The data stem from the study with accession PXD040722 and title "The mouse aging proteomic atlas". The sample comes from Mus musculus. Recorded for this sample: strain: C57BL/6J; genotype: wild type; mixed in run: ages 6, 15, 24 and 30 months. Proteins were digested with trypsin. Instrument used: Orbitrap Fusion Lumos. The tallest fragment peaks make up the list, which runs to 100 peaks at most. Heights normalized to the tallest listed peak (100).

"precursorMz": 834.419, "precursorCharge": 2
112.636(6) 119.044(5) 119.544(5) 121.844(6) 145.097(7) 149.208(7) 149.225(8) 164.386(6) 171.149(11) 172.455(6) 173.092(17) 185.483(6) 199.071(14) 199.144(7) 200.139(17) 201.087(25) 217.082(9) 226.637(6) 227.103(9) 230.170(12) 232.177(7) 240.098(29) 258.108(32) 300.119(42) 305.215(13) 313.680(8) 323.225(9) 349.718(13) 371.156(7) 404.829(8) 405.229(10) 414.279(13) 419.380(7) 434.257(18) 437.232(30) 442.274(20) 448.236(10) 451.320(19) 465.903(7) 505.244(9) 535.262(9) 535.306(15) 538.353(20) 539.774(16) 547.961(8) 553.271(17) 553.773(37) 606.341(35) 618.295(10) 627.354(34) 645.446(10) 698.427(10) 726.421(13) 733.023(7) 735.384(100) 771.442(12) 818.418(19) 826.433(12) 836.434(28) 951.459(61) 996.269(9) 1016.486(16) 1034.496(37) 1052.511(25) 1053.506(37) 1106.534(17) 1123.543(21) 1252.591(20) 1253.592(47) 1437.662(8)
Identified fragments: 434.257 = b1 +[TMTpro]-E; 535.306 = b2 +T; 606.341 = b3 +A; 735.384 = b4 +E; 836.434 = b5 +T; 951.459 = b6 +D; 1052.511 = b7 +T; 1123.543 = b8 +A; 1252.591 = b9 +E; 818.418 = b5-H2O; 1034.496 = b7-H2O; 305.215 = cleaved tag
Possible peptides:
1. [TMTpro]-ETAETDTAEQVVA, probability 0.99
Modified residues: a TMTpro tag on the N-terminus
Molecular formula: C63[13C]7H115N15[15N]2O29
Monoisotopic mass: 1666.8222 Da
Intensity explained: 32%
Bond coverage: 9 of 12
Protein match: Alpha-actinin-3 (Actn3, O88990)
Location: 827-839
Precursor neutral mass: 1666.823 Da
Peptide ends: one end was not made by the enzyme
Residues whose order the peaks leave open: Q10-A13